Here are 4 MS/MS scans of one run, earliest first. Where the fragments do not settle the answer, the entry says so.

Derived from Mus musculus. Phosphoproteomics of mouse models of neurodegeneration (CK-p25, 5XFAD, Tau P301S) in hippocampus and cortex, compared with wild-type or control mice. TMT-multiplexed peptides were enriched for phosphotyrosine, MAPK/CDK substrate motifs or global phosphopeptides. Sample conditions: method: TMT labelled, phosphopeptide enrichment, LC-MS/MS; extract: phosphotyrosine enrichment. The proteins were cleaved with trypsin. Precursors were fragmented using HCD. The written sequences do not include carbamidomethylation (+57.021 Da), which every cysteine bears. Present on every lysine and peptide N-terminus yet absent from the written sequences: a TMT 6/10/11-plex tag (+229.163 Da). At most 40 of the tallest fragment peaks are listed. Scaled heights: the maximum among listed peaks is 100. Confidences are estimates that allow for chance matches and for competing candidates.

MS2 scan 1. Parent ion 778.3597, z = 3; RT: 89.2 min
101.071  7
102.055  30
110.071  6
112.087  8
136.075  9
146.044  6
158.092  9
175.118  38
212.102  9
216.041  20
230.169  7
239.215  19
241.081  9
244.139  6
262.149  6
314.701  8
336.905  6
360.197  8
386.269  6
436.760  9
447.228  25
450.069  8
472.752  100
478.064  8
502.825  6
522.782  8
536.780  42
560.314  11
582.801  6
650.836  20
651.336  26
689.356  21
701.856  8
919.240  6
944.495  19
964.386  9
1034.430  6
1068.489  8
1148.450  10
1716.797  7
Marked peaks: 101.071 (Imm-Q) | 102.055 (Imm-E) | 112.087 (Imm-R-NH3) | 136.075 (Imm-Y) | 158.092 (y1-NH3+) | 175.118 (y1+) | 216.041 (Imm-Y(ph)) | 230.169 (cleaved tag) | 314.701 (b3++) | 360.197 (y4+) | 386.269 (b1+) | 447.228 (y5+) | 472.752 (b7++) | 536.780 (b8++) | 560.314 (y6+) | 650.836 (b10++) | 651.336 (b10++ isotope) | 689.356 (y7+) | 944.495 (b7+) | 1148.450 (y10+)
Call: RIEGSGDQIDTY(ph)ELSGGAR (85%); or RIEGSGDQIDT(ph)YELSGGAR (5%)
The fragments leave the site open.
Chemical formula: C91[13C]4H155N27[15N]O38P
Calculated mass: 2332.0899 Da
Residues whose order the peaks leave open: I2-E3, G4-D7, T11-Y12, G16-A18

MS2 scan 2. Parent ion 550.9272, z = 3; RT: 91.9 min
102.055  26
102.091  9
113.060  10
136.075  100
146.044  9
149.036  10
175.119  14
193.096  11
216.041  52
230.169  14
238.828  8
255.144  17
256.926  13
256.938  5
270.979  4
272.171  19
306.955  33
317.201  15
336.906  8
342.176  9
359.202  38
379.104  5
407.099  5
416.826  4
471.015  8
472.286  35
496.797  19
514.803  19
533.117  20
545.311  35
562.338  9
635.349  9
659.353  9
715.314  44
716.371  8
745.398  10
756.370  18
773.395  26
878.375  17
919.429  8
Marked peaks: 136.075 (Imm-Y) | 175.119 (y1+) | 216.041 (Imm-Y(ph)) | 230.169 (cleaved tag) | 255.144 (y2-NH3+) | 272.171 (y2+) | 317.201 (b1+) | 342.176 (y3-NH3+) | 359.202 (y3+) | 379.104 (internal-YY(ph)-CO) | 407.099 (internal-YY(ph)) | 472.286 (y4+) | 545.311 (b3+) | 659.353 (b4+) | 715.314 (y5+) | 716.371 (b5+) | 745.398 (a6+) | 756.370 (b6-NH3+) | 773.395 (b6+) | 878.375 (y6+) | 919.429 (b7-NH3+)
Call: SLDNGGYY(ph)ISPR (55%); or SLDNGGY(ph)YISPR (40%)
The fragments leave the site open.

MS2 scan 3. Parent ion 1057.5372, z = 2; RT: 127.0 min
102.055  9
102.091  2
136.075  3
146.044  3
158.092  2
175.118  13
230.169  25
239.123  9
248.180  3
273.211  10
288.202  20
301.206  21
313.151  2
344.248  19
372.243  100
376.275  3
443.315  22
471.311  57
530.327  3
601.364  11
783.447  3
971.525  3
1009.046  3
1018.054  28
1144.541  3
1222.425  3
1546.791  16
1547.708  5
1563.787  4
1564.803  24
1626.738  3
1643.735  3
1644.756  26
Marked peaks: 102.055 (Imm-E) | 136.075 (Imm-Y) | 158.092 (y1-NH3+) | 175.118 (y1+) | 230.169 (cleaved tag) | 273.211 (a1+) | 288.202 (y2+) | 301.206 (b1+) | 313.151 (internal-PSGA) | 344.248 (a2+) | 372.243 (b2+) | 443.315 (a3+) | 471.311 (b3+) | 530.327 (y4+) | 601.364 (y5+) | 783.447 (b7+) | 971.525 (b9+) | 1626.738 (y15-NH3+)
Call: AAVPSGASTGIY(ph)EALELR (95%)
Chemical formula: C87[13C]4H150N22[15N]O32P
Calculated mass: 2113.0659 Da
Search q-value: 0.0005
Residues whose order the peaks leave open: P4-A7, S8-T9, G10-E13, L15-E16

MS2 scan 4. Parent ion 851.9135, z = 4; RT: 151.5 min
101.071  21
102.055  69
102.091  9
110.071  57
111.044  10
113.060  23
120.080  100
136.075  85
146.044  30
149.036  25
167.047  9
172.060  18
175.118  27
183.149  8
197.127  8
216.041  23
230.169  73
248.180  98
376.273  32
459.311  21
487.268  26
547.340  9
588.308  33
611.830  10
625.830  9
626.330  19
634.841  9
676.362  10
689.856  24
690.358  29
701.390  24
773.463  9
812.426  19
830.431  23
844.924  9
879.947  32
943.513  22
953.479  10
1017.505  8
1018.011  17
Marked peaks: 101.071 (Imm-Q) | 102.055 (Imm-E) | 120.080 (Imm-F) | 136.075 (Imm-Y) | 175.118 (y1+) | 216.041 (Imm-Y(ph)) | 230.169 (cleaved tag) | 487.268 (b2+) | 588.308 (y6+) | 701.390 (y7+) | 812.426 (b5+) | 830.431 (y8+) | 879.947 (b11++) | 943.513 (y9+) | 953.479 (b12++) | 1017.505 (b13++) | 1018.011 (b13++ isotope)
Call: EQPLDEEMKEAFQNAY(ph)LELGGLGER (90%)
Chemical formula: C140[13C]8H233N34[15N]2O51PS
Calculated mass: 3403.6413 Da
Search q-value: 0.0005
Residues whose order the peaks leave open: E1-Q2, P3-D5, E6-A11, N14-Y16, G20-E24